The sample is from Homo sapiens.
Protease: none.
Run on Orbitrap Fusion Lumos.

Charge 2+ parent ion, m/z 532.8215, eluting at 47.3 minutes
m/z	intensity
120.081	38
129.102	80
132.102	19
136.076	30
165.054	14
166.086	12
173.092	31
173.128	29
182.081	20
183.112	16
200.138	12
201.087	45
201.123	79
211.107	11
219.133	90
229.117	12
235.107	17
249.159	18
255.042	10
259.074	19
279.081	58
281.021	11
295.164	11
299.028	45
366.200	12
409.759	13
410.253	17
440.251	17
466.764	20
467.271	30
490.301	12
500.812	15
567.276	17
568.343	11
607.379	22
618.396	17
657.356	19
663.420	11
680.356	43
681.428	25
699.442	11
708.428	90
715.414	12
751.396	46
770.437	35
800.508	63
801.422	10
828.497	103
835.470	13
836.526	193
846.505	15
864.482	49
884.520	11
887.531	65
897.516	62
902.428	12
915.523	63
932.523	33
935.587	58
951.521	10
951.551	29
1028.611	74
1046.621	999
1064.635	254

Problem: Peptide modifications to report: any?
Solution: Negative.

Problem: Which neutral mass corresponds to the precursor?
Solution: Take the m/z, subtract 1.00728, multiply what remains by 2, and you get 1063.628 Da.

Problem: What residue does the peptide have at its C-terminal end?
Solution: L/I, that is, leucine or isoleucine.

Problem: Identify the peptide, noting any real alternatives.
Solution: EVKTKLFSL
Match confidence: 0.99

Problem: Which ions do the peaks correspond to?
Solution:
  132.102 y1
  219.133 y2
  366.200 y3
  607.379 y5
  708.428 y6
  836.526 y7
  935.587 y8
  229.117 b2
  699.442 b6
  846.505 b7
  467.271 b8^2
  409.759 y7-H2O^2
  410.253 y7-NH3^2
  211.107 b2-H2O
  440.251 b4-H2O
  568.343 b5-H2O
  681.428 b6-H2O
  828.497 b7-H2O
  915.523 b8-H2O
  201.123 a2
  1064.635 parent
  490.301 internal-TKLF
  120.081 imm(F)